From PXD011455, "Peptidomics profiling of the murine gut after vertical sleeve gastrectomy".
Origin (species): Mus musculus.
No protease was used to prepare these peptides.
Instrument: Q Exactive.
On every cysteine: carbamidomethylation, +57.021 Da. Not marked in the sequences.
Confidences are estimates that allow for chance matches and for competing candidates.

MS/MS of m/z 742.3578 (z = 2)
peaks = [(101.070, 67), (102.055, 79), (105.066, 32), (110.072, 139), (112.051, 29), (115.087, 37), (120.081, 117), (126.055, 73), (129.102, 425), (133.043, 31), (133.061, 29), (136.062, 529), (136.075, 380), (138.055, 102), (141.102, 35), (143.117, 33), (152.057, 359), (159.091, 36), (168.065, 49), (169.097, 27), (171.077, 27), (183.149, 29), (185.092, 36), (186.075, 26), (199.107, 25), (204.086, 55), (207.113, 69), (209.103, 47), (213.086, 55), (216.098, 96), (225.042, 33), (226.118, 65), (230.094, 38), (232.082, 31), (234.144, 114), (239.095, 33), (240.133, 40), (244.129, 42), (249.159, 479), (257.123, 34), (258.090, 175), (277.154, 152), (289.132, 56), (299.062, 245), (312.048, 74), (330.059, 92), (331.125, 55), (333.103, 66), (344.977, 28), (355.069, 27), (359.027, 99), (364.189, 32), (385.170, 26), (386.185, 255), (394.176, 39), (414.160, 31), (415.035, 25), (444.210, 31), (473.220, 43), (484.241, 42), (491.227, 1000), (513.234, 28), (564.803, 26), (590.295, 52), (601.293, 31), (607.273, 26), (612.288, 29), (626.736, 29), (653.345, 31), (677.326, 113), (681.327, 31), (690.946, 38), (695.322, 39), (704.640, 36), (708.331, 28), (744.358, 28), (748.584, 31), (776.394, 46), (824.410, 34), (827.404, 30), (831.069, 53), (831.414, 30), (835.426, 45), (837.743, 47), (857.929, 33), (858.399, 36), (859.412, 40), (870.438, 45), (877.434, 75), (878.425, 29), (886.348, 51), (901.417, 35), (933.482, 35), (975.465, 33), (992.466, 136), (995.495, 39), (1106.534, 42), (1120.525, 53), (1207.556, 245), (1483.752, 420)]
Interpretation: YLSQDTVSVPCKS 99%
Modifications: only the fixed ones
Elemental formula: C63H102N16O23S
Precursor mass error: -0.9 ppm
Cleavages seen: 10 of 12
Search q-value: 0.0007
Order not shown by the fragments: Y1-L2, K12-S13
Peaks accounted for:
y4: 491.227
a2: 249.159
Imm-Y: 136.075
int PCK: 386.185
y11: 1207.556
b2: 277.154
y9: 992.466
y2: 234.144
y6: 677.326
y8: 877.434
Imm-Q: 101.070
int SQD: 331.125
y10: 1120.525
y5: 590.295
y7: 776.394
y4-H2O: 473.220
y3: 394.176
b9-H2O: 975.465
b3: 364.189
int LSQD: 444.210
b12-NH3++: 681.327
Imm-C(cam): 133.043
b5: 607.273